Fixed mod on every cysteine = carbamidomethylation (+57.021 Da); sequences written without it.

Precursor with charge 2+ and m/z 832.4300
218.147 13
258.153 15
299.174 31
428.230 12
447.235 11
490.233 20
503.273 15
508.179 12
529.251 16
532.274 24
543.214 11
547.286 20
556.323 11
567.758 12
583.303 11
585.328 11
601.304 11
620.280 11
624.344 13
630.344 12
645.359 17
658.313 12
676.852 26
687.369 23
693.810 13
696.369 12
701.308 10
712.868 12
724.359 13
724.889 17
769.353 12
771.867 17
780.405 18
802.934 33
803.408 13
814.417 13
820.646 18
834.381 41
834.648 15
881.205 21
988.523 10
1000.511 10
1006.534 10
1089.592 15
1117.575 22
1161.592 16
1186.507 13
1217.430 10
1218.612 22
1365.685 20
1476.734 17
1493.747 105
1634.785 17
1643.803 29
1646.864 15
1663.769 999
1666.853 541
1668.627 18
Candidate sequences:
#1 AVQFTEEK[hydroxyisobutyryl]LGQAEK 0.40
Observed mass: 1662.845 Da
Ions assigned:
1493.75  y12
299.17  b3
532.27  y5
1218.61  y10
1117.58  y9
1365.69  y11
547.29  b5
645.36  y6
1476.73  y12-NH3
658.31  b6-H2O
428.23  b4-H2O
601.30  y10-NH3++
988.52  y8

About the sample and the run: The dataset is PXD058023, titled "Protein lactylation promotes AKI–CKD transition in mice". Species sampled: Mus musculus. The sample: material: kidney. Proteolytic enzyme: trypsin. Spectrometer: timsTOF Pro. Fragment m/z values are singly charged equivalents where a charge could be assigned, and as recorded otherwise.